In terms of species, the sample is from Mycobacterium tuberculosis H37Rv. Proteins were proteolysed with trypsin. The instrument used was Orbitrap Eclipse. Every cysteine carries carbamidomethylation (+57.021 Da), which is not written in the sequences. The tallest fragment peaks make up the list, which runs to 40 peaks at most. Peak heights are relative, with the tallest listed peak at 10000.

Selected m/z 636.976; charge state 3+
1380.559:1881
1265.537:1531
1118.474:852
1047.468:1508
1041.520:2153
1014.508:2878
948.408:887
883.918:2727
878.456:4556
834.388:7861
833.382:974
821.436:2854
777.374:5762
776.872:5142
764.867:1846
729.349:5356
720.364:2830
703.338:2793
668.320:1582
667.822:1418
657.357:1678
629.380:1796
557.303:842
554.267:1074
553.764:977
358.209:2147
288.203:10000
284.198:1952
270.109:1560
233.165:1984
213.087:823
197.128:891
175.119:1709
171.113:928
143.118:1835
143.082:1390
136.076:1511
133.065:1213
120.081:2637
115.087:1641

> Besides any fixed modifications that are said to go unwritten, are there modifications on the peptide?
No, nothing to report.

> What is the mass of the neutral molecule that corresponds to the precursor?
1907.906 Da, the result of (m/z minus 1.00728) times 3.

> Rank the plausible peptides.
AAVDFALDRDDYGPDLR (0.99)

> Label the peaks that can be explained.
175.119 (y(1)), 288.203 (y(2)), 557.303 (y(5)), 720.364 (y(6)), 553.764 (y(9) 2+), 667.822 (y(11) 2+), 703.338 (y(12) 2+), 776.872 (y(13) 2+), 834.388 (y(14) 2+), 883.918 (y(15) 2+), 143.082 (b(2)), 115.087 (a(2)), 213.087 (PD internal), 270.109 (GPD internal), 120.081 (F immonium), 136.076 (Y immonium), 554.267 (y(9) 2+ isotope), 668.320 (y(11) 2+ isotope), 777.374 (y(13) 2+ isotope)
Further peaks fit a co-eluting peptide: GILVAPGDFYGPGGAQHVR, charge 3, m/z 637.67; its peaks: 171.113 (b(2)), 284.198 (b(3)), 821.436 (y(8)), 878.456 (y(9)), 1041.520 (y(10))